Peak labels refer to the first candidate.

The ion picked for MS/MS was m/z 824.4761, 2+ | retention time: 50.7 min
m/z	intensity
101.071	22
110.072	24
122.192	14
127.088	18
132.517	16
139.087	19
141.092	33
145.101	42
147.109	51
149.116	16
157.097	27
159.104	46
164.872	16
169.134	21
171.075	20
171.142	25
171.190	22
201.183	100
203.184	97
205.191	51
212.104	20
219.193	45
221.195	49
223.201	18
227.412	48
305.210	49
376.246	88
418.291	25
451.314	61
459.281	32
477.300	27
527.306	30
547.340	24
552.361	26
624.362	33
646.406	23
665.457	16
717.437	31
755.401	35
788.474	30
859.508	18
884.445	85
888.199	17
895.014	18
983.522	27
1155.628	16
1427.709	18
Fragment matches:
451.314,y1 +K(+304.21)
552.361,y2 +T
665.457,y3 +L
376.246,b1 +(+304.21)-A
477.300,b2 +T
624.362,b3 +F
755.401,b4 +M
884.445,b5 +E
983.522,b6 +V
459.281,b2-H2O
305.210,cleaved tag
Top hit: (+304.21)-ATFMEVLTK(+304.21)
ID confidence: high, 99%
Modifications: an iTRAQ 8-plex tag on the N-terminus and an iTRAQ 8-plex tag on K9 | Calculated mass: 1646.9527 Da | Share of listed intensity explained: 30% | Bonds covered: 8 of 8 | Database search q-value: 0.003 | Neutral mass: 1646.938 Da

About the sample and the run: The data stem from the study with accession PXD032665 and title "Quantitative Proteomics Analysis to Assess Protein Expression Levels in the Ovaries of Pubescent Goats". This one is from Capra hircus. Sample conditions: strain: Anhui white goat; material: ovary; itraq mix: prepubertal and pubertal ovaries. Digest: trypsin. For these measurements the instrument was Q Exactive HF.